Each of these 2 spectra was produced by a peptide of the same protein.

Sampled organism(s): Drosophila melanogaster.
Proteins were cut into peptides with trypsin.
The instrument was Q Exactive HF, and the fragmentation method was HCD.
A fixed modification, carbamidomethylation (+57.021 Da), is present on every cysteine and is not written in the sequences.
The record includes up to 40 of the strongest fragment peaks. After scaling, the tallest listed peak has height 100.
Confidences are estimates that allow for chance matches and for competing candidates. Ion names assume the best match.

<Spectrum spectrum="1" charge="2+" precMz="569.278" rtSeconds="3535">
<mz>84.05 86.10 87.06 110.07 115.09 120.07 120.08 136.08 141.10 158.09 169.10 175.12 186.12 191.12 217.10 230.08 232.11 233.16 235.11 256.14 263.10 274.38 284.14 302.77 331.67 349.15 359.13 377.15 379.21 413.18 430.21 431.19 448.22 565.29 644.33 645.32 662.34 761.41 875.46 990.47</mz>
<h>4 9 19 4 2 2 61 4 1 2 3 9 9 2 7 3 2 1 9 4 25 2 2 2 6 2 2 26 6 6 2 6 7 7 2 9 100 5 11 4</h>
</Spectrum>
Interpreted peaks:
m/z 175.12: y1 +R
m/z 379.21: y3 +GF
m/z 565.29: y4 +W
m/z 662.34: y5 +P
m/z 331.67: y5^2+
m/z 761.41: y6 +V
m/z 875.46: y7 +N
m/z 990.47: y8 +D
m/z 263.10: b2 +FD
m/z 377.15: b3 +N
m/z 158.09: y1-17
m/z 645.32: y5-17
m/z 359.13: b3-18
m/z 235.11: a2
m/z 349.15: a3
m/z 230.08: int(DN)
m/z 256.14: int(PW-28)
m/z 284.14: int(PW)
m/z 87.06: imm N
m/z 120.08: imm F
Shortlist: {"FDNVPWGFR": "very strong, 99%"}

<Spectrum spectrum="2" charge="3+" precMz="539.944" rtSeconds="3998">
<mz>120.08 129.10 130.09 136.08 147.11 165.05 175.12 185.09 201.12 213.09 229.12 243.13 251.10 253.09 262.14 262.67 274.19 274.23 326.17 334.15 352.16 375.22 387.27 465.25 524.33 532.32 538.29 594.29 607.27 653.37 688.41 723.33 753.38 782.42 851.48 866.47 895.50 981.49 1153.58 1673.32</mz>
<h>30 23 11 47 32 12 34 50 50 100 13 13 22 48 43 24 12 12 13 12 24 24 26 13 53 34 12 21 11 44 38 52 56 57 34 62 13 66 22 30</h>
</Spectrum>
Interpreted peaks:
m/z 175.12: y1 +R
m/z 274.19: y2 +V
m/z 387.27: y3 +L
m/z 524.33: y4 +H
m/z 262.67: y4^2+
m/z 653.37: y5 +E
m/z 782.42: y6 +E
m/z 895.50: y7 +L
m/z 1153.58: y9 +EE
m/z 253.09: b2 +HD
m/z 352.16: b3 +V
m/z 465.25: b4 +I
m/z 594.29: b5 +E
m/z 723.33: b6 +E
m/z 334.15: b3-18
Shortlist: {"HDVIEELEEHLVR": "very strong, 99%"}

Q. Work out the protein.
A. Z band alternatively spliced PDZ-motif protein 67, isoform G (Zasp67, Q9VT49).

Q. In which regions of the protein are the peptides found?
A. FDNVPWGFR (10-18), HDVIEELEEHLVR (604-616).

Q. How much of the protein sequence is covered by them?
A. 22 of 730 amino acid residues (3%).